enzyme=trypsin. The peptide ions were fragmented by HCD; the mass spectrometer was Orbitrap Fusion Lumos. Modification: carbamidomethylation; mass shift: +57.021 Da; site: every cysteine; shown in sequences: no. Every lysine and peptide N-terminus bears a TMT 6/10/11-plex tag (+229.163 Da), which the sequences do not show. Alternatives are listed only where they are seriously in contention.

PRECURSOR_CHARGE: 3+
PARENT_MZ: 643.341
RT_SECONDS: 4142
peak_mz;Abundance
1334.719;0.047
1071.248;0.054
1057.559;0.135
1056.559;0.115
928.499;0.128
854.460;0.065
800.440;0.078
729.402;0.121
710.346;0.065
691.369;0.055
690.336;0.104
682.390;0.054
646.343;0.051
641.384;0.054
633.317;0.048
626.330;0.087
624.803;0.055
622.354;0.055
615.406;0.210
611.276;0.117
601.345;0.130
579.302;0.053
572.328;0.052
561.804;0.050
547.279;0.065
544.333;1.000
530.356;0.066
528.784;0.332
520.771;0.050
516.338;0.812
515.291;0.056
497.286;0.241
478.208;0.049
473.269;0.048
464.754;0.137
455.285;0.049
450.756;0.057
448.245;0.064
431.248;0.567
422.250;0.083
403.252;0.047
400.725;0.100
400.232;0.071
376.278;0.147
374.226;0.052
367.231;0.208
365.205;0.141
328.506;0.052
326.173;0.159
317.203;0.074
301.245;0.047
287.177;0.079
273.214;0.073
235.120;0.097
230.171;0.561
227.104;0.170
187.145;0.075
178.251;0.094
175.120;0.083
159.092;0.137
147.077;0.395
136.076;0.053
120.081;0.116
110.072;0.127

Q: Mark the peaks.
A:
ion	m/z
immonium H	110.07
y1	147.08
immonium W	159.09
cleaved tag	230.17
int(PEV)	326.17
b4^2	365.21
b1	367.23
b5^2	400.73
b6^2	464.75
b7^2	528.78
b3	601.35
b9-NH3^2	633.32
int(PHQAQQ)	690.34
b10^2	691.37
b4	729.40
b5	800.44
b6	928.50
b7	1056.56
b7+i	1057.56

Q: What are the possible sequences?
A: HPHQAQQPEVWTIQ 99%

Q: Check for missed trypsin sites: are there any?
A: Missed sites: 0.